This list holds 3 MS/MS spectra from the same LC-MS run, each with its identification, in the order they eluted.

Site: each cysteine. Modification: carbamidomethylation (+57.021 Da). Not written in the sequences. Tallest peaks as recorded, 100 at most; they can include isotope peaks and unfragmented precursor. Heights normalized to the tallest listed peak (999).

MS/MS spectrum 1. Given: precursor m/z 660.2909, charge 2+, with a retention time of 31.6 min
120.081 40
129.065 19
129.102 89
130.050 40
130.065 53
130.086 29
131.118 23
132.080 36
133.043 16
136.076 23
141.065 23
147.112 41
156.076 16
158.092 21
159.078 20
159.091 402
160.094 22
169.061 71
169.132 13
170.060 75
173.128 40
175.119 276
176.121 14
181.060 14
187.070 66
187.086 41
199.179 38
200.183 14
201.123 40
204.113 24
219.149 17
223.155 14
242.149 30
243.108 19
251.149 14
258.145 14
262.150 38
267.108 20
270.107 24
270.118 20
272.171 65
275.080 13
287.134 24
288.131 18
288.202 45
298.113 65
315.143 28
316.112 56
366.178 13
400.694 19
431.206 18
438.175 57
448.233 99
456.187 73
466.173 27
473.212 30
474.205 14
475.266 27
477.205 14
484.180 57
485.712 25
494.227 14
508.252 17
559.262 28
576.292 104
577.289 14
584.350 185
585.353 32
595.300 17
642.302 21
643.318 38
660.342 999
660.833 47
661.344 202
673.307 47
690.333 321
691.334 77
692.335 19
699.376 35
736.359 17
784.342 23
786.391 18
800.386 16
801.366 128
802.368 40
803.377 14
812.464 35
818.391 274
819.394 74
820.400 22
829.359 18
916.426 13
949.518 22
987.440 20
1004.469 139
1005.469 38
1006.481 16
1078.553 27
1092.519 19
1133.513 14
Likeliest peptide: EGEWQNQCIR [secure]
Theoretical neutral mass: 1318.5724 Da; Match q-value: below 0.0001
Peak annotations: Imm-W 159.091 | y_5+ 690.333 | y_1+ 175.119 | y_6+ 818.391 | y_7+ 1004.469 | y_6-NH3+ 801.366 | y_4+ 576.292 | y_3+ 448.233 | y_5+ iso1 691.334 | y_6+ iso1 819.394 | b_2-H2O+ 169.061 | b_2+ 187.070 | b_4-H2O+ 484.180 | b_3+ 316.112 | y_5-NH3+ 673.307 | y_2+ 288.202 | y_6-NH3+ iso1 802.368 | y_7+ iso1 1005.469 | int. WQ 315.143 | y_4-NH3+ 559.262 | y_6+ iso2 820.400 | Imm-W iso1 160.094 | y_1-NH3+ 158.092 | a_2+ 159.078 | y_7-NH3+ 987.440 | int. QN 243.108 | y_5+ iso2 692.335 | y_3-NH3+ 431.206 | Imm-C(cam) 133.043 | y_7+ iso2 1006.481 | y_7-NH3++ 494.227 | y_6-NH3+ iso2 803.377 | y_1+ iso1 176.121 | y_8+ 1133.513
Probable second peptide in the scan: LQEHLDPALQR, 2+, precursor 660.36. Ions: b_2+ 242.149 | b_4+ 508.252 | y_5+ 584.350 | y_6+ 699.376 | b_6+ 736.359 | y_7+ 812.464 | y_8+ 949.518 | y_9+ 1078.553

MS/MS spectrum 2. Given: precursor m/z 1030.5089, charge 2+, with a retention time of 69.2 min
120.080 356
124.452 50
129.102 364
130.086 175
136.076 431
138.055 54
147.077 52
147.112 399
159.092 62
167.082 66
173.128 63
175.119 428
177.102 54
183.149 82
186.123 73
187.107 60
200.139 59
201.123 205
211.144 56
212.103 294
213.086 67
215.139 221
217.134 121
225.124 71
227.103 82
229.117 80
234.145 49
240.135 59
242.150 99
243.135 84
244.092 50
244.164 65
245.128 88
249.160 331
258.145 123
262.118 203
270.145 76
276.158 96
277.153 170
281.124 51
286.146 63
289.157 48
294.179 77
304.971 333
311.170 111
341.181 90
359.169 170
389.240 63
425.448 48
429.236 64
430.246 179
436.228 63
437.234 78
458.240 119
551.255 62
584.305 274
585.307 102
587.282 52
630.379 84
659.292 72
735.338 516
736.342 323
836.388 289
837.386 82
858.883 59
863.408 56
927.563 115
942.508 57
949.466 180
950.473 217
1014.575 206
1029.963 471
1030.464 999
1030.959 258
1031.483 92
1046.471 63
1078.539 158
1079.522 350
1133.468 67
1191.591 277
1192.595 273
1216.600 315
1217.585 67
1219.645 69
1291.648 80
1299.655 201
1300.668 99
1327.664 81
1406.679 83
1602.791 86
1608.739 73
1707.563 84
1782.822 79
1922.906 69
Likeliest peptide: FPNVEEQSDSPSIQLLEK [secure]
Theoretical neutral mass: 2059.0110 Da; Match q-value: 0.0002
Peak annotations: y_1+ 147.112 | y_1-H2O+ 129.102 | Imm-F 120.080 | y_9+ 1014.575 | a_4+ 430.246 | y_1-NH3+ 130.086 | b_3+ 359.169 | y_2-H2O+ 258.145 | a_2+ 217.134 | b_4+ 458.240 | y_8+ 927.563 | int. PNV 311.170 | y_2+ 276.158 | b_2+ 245.128 | y_14+ 1602.791 | y_5+ 630.379 | y_12-NH3+ 1327.664 | b_10+ 1133.468 | y_3+ 389.240 | b_5+ 587.282

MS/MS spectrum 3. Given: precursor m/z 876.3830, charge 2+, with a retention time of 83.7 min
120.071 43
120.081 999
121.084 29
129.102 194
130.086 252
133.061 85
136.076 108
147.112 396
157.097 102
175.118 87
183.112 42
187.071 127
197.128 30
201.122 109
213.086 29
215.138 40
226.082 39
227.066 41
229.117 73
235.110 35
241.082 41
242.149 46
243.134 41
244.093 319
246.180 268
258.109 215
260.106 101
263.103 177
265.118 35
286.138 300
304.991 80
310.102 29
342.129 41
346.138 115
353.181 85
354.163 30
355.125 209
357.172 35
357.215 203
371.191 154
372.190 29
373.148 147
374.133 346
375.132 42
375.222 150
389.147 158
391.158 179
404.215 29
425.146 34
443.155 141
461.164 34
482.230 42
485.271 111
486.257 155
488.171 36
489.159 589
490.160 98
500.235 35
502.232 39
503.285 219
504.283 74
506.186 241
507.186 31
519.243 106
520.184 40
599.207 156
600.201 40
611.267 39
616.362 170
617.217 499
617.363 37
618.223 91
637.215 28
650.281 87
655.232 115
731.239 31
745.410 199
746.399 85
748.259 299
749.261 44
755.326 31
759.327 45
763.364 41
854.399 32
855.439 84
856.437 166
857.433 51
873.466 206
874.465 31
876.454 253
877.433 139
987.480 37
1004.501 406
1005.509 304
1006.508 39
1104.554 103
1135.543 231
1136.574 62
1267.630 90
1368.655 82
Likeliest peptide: [Gln->pyro-Glu]-QDFDQMMQEIQEVK [secure]
Theoretical neutral mass: 1750.7542 Da; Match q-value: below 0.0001
Peak annotations: Imm-F 120.081 | b_4+ 489.159 | b_5+ 617.217 | y_8+ 1004.501 | y_1+ 147.112 | b_3+ 374.133 | int. DQ 244.093 | y_8+ iso1 1005.509 | b_6+ 748.259 | y_2+ 246.180 | y_1-NH3+ 130.086 | int. DFDQ 506.186 | y_9+ 1135.543 | y_4+ 503.285 | int. QE 258.109 | y_7+ 873.466 | y_3-H2O+ 357.215 | y_6+ 745.410 | y_1-H2O+ 129.102 | int. FDQ 391.158 | int. DF 263.103 | y_5+ 616.362 | y_7-NH3+ 856.437 | int. MQE 389.147 | b_5-H2O+ 599.207 | y_4-NH3+ 486.257 | int. QEI 371.191 | y_3+ 375.222 | a_3+ 346.138 | y_4-H2O+ 485.271 | int. EV-CO 201.122 | int. QM 260.106 | b_4+ iso1 490.160 | b_5+ iso1 618.223 | int. QEI-H2O 353.181 | int. EV 229.117 | y_7-NH3+ iso1 857.433 | int. IQ 242.149 | b_6+ iso1 749.261 | int. DQM 375.132 | int. EI 243.134 | b_2+ 227.066 | int. EI-CO 215.138 | int. MMQE 520.184 | int. MQEI 502.232 | y_8+ iso2 1006.508 | y_5+ iso1 617.363 | y_8-NH3+ 987.480 | int. EIQE 500.235 | a_4+ 461.164 | y_7+ iso1 874.465 | int. DFDQ iso1 507.186 | b_6-NH3+ 731.239 | Imm-F iso1 121.084
Probable second peptide in the scan: VGEVTYVELLMDAEGK, 2+, precursor 876.94. Ions: b_2+ 157.097 | b_3+ 286.138 | y_4+ 404.215 | y_5+ 519.243 | y_6+ 650.281 | y_7+ 763.364 | y_10+ 1104.554

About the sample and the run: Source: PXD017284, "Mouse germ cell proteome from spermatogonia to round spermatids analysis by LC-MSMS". The specimen is from Mus musculus. Proteomic profiling of mouse male germ cells isolated at nine sub-stages of spermatogenesis, from spermatogonia through meiosis to round spermatids. Each sample's peptides were split into five high-pH fractions and each fraction was analysed three times. The sample: material: male germ cells; time: round spermatids; fraction: fraction 1. The peptides result from digestion with trypsin. MS2 spectra: HCD, acquired on Q Exactive HF.